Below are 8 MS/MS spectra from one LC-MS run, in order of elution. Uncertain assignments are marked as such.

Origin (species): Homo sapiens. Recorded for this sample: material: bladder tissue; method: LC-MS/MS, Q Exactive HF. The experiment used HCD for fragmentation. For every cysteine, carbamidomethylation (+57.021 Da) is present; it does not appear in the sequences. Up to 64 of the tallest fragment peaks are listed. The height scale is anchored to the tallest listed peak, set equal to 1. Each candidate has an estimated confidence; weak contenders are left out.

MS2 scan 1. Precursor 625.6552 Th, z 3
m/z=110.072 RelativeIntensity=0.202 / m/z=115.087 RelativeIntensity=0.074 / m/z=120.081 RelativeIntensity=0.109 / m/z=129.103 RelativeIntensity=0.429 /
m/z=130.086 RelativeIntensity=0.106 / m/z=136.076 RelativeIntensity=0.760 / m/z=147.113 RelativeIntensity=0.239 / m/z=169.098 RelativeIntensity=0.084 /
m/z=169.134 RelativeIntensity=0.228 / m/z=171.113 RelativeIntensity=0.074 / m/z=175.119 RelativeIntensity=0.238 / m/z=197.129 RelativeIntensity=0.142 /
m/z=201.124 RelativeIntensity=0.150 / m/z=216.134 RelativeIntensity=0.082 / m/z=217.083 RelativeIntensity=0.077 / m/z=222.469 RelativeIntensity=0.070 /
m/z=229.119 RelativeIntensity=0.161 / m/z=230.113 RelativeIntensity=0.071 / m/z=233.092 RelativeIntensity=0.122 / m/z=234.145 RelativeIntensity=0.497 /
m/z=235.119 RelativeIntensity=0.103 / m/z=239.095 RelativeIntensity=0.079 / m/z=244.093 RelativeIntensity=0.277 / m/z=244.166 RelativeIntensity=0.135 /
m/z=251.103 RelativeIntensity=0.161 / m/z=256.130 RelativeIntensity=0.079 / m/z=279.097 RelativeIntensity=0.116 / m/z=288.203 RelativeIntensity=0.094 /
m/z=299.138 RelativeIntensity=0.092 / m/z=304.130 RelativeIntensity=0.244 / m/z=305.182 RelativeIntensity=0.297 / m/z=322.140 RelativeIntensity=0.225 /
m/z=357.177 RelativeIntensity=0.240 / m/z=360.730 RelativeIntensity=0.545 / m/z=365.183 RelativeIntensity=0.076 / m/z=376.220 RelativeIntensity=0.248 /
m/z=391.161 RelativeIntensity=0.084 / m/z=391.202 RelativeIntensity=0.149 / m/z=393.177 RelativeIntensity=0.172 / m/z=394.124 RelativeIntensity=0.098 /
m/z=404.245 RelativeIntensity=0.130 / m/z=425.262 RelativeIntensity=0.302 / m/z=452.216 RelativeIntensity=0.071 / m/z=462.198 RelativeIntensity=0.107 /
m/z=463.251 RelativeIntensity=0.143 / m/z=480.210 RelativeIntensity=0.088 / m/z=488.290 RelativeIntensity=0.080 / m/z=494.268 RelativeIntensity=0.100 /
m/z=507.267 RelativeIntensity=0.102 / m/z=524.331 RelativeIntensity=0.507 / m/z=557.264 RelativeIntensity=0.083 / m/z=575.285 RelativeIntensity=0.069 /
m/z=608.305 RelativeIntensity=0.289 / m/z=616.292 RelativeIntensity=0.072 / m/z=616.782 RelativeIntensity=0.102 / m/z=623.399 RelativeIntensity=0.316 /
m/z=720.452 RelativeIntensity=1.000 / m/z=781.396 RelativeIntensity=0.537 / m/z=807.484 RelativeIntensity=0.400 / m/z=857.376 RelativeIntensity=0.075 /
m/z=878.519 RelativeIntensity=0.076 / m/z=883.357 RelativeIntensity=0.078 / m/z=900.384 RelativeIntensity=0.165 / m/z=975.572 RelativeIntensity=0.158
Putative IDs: {"(carb)-YDDPHKTPASPVVHIR": "98%"}
PTMs: carbamylation on the N-terminus
Source protein: Heterogeneous nuclear ribonucleoprotein L (HNRNPL, P14866)
Species: Homo sapiens
Neutral mass: 1873.944 Da
Residues the ladder does not order: Y1-T7
Assignments:
- 175.119: y1
- 288.203: y2
- 425.262: y3
- 524.331: y4
- 623.399: y5
- 720.452: y6
- 360.730: y6^2
- 807.484: y7
- 404.245: y7^2
- 878.519: y8
- 975.572: y9
- 488.290: y9^2
- 900.384: b7
- 883.357: b7-NH3
- 169.098: PA internal
- 169.134: PV-CO internal
- 197.129: PV internal
- 235.119: PH internal
- 256.130: PAS internal
- 357.177: TPAS internal
- 110.072: imm. H
- 136.076: imm. Y

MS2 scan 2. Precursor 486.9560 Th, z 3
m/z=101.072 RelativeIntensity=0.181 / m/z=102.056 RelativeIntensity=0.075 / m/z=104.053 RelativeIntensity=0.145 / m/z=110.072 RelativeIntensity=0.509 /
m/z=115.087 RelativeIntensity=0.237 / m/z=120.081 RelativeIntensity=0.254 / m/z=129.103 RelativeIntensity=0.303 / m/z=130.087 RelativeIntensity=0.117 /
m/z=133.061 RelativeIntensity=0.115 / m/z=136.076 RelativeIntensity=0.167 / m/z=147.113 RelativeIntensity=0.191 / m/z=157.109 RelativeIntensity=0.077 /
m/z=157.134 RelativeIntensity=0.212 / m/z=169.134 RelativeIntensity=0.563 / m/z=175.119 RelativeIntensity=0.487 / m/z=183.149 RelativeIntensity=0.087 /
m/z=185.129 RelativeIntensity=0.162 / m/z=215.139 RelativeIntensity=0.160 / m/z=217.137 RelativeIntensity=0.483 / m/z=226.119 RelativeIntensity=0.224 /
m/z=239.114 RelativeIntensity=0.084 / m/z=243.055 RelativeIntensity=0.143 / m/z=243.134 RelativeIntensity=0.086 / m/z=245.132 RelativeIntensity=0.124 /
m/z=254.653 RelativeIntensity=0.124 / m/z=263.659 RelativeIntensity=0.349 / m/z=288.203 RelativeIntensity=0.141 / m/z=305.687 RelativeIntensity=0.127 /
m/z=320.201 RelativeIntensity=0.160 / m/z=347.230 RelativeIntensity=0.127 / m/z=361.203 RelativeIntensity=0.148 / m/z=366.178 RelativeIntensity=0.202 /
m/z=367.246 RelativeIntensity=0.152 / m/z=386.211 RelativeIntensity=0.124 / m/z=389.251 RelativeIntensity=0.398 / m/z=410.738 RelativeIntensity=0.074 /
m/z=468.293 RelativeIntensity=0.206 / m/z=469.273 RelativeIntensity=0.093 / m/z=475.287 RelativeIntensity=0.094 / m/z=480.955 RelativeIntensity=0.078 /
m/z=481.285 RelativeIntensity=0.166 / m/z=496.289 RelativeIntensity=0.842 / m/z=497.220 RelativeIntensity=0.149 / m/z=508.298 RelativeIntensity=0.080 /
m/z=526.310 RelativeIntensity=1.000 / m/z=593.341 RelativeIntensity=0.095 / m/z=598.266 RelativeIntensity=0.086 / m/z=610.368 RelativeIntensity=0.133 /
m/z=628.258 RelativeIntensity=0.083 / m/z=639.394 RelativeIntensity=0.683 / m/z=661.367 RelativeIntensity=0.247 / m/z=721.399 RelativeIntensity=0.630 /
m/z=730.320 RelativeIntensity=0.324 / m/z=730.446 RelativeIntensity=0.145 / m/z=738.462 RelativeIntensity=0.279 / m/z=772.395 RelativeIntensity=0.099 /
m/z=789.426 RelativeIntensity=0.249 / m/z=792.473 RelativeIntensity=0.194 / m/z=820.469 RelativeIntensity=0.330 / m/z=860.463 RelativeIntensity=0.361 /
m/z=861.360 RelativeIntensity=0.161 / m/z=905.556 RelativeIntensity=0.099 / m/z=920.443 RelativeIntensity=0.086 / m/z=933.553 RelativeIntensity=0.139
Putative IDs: {"RPLEPQVLHTLR": "99%"}
PTMs: none
Source protein: SH2 domain-containing protein 3A (SH2D3A, Q9BRG2)
Species: Homo sapiens
Neutral mass: 1457.846 Da
Residues the ladder does not order: R1-L3
Assignments:
- 175.119: y1
- 288.203: y2
- 389.251: y3
- 526.310: y4
- 263.659: y4^2
- 639.394: y5
- 320.201: y5^2
- 738.462: y6
- 367.246: b3
- 496.289: b4
- 593.341: b5
- 721.399: b6
- 361.203: b6^2
- 820.469: b7
- 410.738: b7^2
- 933.553: b8
- 157.109: y1-H2O
- 508.298: y4-H2O
- 254.653: y4-H2O^2
- 468.293: a4
- 792.473: a7
- 905.556: a8
- 480.955: p-H2O^3
- 481.285: p-NH3^3
- 215.139: TL internal
- 226.119: PQ internal
- 239.114: HT internal
- 243.134: LE internal
- 101.072: imm. Q
- 102.056: imm. E
- 110.072: imm. H

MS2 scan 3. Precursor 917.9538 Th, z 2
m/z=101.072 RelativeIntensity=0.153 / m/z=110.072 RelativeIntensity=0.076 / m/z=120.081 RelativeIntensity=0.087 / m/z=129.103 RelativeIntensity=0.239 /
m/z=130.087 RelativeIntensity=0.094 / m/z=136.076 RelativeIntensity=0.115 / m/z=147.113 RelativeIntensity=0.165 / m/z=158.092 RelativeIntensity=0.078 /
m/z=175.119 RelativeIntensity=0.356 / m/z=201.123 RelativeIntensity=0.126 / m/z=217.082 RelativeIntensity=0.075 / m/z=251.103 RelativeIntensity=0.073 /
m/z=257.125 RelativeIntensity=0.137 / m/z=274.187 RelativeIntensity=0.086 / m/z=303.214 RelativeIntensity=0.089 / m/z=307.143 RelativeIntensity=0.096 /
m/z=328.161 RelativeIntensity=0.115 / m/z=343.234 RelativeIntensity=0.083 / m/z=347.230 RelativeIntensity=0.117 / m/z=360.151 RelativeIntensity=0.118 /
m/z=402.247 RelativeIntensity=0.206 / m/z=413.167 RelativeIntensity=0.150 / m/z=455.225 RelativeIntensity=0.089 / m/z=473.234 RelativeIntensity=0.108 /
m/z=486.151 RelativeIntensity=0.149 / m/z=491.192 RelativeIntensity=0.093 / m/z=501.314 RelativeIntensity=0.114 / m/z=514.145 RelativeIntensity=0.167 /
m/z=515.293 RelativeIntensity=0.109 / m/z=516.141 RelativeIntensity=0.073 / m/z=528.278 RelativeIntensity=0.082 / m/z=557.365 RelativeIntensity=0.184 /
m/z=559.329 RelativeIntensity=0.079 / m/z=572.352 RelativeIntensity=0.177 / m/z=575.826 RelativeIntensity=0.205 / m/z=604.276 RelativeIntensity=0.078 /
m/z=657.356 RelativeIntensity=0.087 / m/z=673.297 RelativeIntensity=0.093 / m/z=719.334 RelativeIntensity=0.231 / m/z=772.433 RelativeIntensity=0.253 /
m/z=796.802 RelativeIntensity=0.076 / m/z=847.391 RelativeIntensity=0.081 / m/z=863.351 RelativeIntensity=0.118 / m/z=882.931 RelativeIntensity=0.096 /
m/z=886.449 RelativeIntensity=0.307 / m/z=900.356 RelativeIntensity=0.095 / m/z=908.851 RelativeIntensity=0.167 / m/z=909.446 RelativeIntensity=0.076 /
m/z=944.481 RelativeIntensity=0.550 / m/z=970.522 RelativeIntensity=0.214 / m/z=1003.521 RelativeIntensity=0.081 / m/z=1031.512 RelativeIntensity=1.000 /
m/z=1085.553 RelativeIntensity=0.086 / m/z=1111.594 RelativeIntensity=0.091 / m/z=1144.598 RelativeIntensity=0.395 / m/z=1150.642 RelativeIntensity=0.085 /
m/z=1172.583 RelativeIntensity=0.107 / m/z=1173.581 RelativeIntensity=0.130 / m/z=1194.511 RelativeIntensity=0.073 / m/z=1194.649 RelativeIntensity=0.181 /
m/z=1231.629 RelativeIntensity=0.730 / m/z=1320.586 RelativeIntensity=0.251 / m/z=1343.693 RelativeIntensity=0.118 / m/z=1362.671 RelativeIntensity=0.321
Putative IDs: {"LSGSQMSLSGDAEAVQVR": "99%"}
PTMs: none
Source protein: Synaptotagmin-like protein 1 (SYTL1, Q8IYJ3)
Species: Homo sapiens
Neutral mass: 1833.893 Da
Residues the ladder does not order: L1-S2, G3-Q5, G10-D11, A12-E13
Assignments:
- 175.119: y1
- 274.187: y2
- 402.247: y3
- 501.314: y4
- 572.352: y5
- 772.433: y7
- 944.481: y9
- 1031.512: y10
- 1144.598: y11
- 1231.629: y12
- 1362.671: y13
- 201.123: b2
- 473.234: b5
- 604.276: b6
- 158.092: y1-NH3
- 455.225: b5-H2O
- 673.297: b7-H2O
- 909.446: p-NH3^2
- 360.151: SGSQ internal
- 101.072: imm. Q
Likely also present: AANAYGISDPSQISDPVK [z=2] - y1 147.113, b3 257.125, b4 328.161, y3 343.234, y9 970.522, y10 1085.553, y11 1172.583

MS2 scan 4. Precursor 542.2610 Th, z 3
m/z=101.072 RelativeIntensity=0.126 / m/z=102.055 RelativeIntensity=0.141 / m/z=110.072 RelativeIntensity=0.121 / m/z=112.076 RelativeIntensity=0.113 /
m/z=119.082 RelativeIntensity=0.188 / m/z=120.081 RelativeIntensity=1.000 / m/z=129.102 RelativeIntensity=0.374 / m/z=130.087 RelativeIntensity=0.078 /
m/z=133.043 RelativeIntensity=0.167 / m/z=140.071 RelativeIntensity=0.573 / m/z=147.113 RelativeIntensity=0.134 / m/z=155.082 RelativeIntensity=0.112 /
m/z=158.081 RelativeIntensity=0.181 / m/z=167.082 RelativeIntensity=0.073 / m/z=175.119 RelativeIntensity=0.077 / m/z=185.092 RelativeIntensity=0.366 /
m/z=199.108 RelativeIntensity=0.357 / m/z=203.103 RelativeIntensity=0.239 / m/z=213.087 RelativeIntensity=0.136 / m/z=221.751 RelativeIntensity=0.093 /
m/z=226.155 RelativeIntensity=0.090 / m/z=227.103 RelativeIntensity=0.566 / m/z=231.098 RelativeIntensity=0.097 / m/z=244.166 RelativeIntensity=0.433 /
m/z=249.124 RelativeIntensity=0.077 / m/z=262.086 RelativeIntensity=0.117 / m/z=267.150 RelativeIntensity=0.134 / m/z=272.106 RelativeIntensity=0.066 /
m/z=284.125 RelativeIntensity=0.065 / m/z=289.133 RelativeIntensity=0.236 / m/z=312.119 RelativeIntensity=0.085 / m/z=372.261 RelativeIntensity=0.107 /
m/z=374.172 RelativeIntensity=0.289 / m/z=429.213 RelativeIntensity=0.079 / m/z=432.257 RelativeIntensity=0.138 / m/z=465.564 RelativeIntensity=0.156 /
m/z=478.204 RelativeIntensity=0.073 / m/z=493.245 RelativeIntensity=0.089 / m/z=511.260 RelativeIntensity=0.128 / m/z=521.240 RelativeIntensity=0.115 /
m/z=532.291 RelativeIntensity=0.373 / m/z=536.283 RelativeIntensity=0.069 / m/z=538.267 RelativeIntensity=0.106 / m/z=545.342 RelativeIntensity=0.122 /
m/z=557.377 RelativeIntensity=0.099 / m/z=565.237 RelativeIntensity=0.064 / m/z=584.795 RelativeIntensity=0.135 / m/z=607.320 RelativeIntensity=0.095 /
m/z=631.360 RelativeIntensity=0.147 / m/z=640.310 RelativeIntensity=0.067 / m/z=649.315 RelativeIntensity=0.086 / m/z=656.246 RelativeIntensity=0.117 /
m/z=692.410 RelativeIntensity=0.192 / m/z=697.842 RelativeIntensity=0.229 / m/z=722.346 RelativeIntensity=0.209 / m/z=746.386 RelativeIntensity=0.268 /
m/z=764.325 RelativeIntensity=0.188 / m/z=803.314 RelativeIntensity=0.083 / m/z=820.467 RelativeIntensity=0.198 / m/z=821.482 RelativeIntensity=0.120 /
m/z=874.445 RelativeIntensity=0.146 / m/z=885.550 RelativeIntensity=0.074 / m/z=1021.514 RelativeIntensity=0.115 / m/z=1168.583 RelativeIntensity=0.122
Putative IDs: {"Q(deam)TPEFFQDVCKPK": "99%"}
PTMs: deamidation on Q1
Source protein: Fatty acid synthase (FASN, P49327)
Species: Homo sapiens
Neutral mass: 1623.761 Da
Residues the ladder does not order: Q1-T2
Assignments:
- 147.113: y1
- 244.166: y2
- 372.261: y3
- 532.291: y4
- 631.360: y5
- 746.386: y6
- 874.445: y7
- 1021.514: y8
- 511.260: y8^2
- 1168.583: y9
- 584.795: y9^2
- 649.315: y10^2
- 697.842: y11^2
- 465.564: y11^3
- 231.098: b2
- 129.102: y1-H2O
- 130.087: y1-NH3
- 226.155: y2-H2O
- 429.213: y7-NH3^2
- 640.310: y10-H2O^2
- 213.087: b2-H2O
- 102.055: a1
- 203.103: a2
- 374.172: PEF internal
- 521.240: PEFF internal
- 764.325: PEFFQD internal
- 101.072: imm. Q
- 120.081: imm. F
- 133.043: imm. C(cam)

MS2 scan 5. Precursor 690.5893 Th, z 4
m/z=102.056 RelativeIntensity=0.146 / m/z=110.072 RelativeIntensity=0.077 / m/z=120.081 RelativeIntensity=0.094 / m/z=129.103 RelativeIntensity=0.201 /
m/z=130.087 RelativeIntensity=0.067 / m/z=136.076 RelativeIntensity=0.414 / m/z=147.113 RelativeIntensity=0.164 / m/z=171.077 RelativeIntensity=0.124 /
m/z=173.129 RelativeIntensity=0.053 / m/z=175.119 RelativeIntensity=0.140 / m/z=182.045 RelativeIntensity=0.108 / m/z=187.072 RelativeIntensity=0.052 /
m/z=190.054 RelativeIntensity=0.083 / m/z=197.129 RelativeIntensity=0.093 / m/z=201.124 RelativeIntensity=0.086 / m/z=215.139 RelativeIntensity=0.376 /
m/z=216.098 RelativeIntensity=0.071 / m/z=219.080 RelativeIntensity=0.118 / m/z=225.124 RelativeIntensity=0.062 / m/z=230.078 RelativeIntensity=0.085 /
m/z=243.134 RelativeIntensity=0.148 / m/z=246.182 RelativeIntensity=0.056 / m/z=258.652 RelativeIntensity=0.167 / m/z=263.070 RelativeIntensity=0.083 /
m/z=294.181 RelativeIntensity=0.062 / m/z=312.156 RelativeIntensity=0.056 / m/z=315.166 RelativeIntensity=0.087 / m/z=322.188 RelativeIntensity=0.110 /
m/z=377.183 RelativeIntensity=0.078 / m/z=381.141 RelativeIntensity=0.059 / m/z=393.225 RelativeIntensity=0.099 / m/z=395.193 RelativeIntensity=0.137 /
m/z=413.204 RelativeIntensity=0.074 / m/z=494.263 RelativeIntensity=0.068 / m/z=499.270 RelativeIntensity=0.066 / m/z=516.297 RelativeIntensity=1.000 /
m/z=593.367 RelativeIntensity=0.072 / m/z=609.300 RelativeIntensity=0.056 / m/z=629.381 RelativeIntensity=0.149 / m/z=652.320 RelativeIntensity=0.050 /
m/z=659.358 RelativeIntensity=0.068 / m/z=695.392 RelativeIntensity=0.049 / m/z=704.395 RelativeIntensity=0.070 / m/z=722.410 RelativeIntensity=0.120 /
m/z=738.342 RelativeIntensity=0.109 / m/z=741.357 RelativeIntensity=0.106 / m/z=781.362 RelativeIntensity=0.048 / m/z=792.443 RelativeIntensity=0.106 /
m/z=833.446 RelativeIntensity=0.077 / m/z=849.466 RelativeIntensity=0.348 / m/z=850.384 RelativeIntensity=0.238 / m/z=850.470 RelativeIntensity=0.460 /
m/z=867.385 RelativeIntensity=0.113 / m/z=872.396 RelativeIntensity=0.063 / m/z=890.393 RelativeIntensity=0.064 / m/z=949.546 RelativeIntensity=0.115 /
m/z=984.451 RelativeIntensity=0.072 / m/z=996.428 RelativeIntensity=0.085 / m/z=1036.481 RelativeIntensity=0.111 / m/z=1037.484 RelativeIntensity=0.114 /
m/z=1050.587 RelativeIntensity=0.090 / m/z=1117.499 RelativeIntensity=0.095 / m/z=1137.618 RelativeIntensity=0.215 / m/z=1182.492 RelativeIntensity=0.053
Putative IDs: {"ALHASEEEEGEGGKAQSSLGYIPLMR": "90%"}
PTMs: none
Source protein: Serine/threonine-protein kinase D2 (PRKD2, Q9BZL6)
Species: Homo sapiens
Neutral mass: 2758.328 Da
Residues the ladder does not order: A1-H3, S5-E6, G10-E11, G12-L19, P23-M25
Assignments:
- 175.119: y1
- 516.297: y4
- 258.652: y4^2
- 629.381: y5
- 792.443: y6
- 849.466: y7
- 322.188: b3
- 393.225: b4
- 609.300: b6
- 738.342: b7
- 867.385: b8
- 996.428: b9
- 1182.492: b11
- 984.451: b20^2
- 499.270: y4-NH3
- 659.358: y12-H2O^2
- 890.393: b18-H2O^2
- 102.056: imm. E
- 110.072: imm. H
- 136.076: imm. Y

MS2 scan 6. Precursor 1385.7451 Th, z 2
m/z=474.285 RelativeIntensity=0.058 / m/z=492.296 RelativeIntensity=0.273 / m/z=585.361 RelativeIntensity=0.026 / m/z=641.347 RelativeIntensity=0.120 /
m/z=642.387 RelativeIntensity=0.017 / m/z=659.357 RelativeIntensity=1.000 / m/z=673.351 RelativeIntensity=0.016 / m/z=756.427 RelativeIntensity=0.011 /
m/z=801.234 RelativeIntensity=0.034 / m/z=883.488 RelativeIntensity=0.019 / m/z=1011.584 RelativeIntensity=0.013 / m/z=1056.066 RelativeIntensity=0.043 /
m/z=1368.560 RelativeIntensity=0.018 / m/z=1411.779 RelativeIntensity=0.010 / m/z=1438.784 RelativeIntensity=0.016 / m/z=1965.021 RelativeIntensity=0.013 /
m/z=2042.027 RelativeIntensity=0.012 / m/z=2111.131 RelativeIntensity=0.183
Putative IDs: {"RFN(deam)LKSIEEQLGTEIKPIPSNIDK": "45%", "RFNLKSIEEQLGTEIKPIPSNIDK with an M+1 precursor": "15%"}
Neutral mass: 2769.476 Da
Assignments (top candidate):
- 673.351: y6
- 883.488: y8
- 1011.584: y9
- 1411.779: y13
- 2111.131: y19
- 1056.066: y19^2

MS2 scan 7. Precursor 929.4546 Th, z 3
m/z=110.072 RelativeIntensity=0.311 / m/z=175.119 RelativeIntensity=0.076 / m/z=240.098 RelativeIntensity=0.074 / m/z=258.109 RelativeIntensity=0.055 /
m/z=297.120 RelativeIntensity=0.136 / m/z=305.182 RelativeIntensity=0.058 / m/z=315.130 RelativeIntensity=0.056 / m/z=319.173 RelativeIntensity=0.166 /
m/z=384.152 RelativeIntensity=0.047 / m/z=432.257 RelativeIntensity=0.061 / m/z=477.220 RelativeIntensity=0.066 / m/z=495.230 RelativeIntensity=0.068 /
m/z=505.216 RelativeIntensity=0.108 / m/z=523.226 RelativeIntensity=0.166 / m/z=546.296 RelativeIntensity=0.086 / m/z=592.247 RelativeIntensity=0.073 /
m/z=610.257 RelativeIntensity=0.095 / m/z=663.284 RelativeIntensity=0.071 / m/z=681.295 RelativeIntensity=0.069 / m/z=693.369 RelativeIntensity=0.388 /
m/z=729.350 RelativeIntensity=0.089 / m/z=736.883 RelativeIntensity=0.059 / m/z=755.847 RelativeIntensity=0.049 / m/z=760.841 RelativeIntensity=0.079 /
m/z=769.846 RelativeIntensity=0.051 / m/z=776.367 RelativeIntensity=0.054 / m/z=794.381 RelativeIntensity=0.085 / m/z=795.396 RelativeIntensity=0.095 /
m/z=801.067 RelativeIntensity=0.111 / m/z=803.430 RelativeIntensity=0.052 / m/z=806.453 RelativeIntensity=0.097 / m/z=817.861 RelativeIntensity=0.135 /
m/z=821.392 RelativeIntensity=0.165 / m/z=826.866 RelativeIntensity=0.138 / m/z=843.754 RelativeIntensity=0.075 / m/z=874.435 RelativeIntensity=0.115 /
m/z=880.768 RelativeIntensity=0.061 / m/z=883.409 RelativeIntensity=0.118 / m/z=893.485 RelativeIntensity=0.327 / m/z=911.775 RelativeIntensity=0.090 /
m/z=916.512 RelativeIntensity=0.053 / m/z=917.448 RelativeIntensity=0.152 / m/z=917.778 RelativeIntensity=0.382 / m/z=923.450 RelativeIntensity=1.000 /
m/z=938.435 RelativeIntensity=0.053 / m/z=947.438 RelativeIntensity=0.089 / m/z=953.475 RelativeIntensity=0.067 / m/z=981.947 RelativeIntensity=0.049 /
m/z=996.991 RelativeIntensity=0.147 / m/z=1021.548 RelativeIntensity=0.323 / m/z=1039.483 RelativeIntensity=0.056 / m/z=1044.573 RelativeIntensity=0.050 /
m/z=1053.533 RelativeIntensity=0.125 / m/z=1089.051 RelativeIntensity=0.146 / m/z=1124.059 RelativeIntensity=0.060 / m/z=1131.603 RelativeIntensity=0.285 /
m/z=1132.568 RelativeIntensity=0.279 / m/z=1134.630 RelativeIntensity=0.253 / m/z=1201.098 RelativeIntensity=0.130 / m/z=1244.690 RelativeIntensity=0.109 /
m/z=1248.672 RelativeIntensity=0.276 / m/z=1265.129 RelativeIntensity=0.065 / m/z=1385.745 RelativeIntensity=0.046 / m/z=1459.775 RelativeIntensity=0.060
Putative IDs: {"Q(deam)QGAHSALSSASTSSHNLQSIFNIGSR": "98%"}
PTMs: deamidation on Q1
Source protein: Matrin-3 (MATR3, P43243)
Species: Homo sapiens
Neutral mass: 2785.342 Da
Residues the ladder does not order: Q1-Q2, S10-A11, S12-S14, S15-H16, G25-S26
Assignments:
- 175.119: y1
- 319.173: y3
- 432.257: y4
- 546.296: y5
- 693.369: y6
- 806.453: y7
- 893.485: y8
- 1021.548: y9
- 1134.630: y10
- 1248.672: y11
- 736.883: y13^2
- 874.435: y16^2
- 953.475: y18^2
- 996.991: y19^2
- 1053.533: y20^2
- 1089.051: y21^2
- 1132.568: y22^2
- 1201.098: y23^2
- 1265.129: y25^2
- 843.754: y25^3
- 258.109: b2
- 315.130: b3
- 523.226: b5
- 610.257: b6
- 681.295: b7
- 794.381: b8
- 1039.483: b11
- 769.846: b16^2
- 826.866: b17^2
- 883.409: b18^2
- 947.438: b19^2
- 1124.059: y22-NH3^2
- 240.098: b2-H2O
- 297.120: b3-H2O
- 505.216: b5-H2O
- 592.247: b6-H2O
- 663.284: b7-H2O
- 776.367: b8-H2O
- 760.841: b16-H2O^2
- 817.861: b17-H2O^2
- 938.435: b19-H2O^2
- 981.947: b20-H2O^2
- 495.230: a5
- 923.450: p-H2O^3
- 110.072: imm. H

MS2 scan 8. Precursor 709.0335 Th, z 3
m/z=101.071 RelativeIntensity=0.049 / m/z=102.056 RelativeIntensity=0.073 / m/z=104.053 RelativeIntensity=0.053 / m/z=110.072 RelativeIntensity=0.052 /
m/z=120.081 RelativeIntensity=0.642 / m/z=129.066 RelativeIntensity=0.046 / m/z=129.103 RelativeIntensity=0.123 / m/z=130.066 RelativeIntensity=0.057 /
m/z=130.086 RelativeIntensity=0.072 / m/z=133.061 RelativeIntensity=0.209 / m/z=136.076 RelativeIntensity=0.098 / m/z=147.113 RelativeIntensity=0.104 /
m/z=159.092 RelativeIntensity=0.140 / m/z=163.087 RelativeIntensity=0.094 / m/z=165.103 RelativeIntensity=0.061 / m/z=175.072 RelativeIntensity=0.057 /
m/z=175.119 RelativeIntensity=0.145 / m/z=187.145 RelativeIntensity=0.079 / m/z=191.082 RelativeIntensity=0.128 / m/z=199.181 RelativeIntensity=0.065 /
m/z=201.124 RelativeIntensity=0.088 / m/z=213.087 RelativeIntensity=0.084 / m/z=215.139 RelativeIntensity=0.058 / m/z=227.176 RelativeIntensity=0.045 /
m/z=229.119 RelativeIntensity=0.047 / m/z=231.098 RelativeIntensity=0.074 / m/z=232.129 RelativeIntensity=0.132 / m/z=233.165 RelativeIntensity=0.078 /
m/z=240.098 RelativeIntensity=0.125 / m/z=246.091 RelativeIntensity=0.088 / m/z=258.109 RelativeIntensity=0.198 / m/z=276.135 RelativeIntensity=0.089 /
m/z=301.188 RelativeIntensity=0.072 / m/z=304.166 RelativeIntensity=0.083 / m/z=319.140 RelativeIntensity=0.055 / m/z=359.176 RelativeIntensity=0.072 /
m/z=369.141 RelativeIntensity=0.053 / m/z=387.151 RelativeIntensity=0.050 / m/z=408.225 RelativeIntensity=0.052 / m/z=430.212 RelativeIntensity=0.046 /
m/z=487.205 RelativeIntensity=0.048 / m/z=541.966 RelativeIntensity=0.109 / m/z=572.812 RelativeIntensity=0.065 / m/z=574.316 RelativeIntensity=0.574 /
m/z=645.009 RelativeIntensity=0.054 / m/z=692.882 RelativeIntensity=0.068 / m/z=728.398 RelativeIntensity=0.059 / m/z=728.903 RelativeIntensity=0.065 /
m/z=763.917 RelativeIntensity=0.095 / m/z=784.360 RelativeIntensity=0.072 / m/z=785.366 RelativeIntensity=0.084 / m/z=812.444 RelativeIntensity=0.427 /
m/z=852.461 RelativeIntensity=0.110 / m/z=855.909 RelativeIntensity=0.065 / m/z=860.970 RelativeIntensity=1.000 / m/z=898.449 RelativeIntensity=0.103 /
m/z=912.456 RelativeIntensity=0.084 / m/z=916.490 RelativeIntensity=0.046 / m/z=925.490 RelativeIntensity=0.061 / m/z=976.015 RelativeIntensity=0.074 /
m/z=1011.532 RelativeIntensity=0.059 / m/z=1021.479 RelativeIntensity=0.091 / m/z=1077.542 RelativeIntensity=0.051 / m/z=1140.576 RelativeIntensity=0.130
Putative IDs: {"SSTEPPAAAEWACLLRPLR": "90%"}
PTMs: only the fixed ones
Source protein: Zinc finger SWIM domain-containing protein 8 (ZSWIM8, A7E2V4)
Species: Homo sapiens
Neutral mass: 2124.079 Da
Residues the ladder does not order: A9-L18
Assignments:
- 175.119: y1
- 692.882: y11^2
- 728.398: y12^2
- 763.917: y13^2
- 812.444: y14^2
- 860.970: y15^2
- 925.490: y16^2
- 976.015: y17^2
- 175.072: b2
- 852.461: y15-NH3^2
- 916.490: y16-H2O^2
- 258.109: b3-H2O
- 387.151: b4-H2O
- 408.225: PPAAA internal
- 102.056: imm. E
- 159.092: imm. W
- 728.903: y12^2 M+1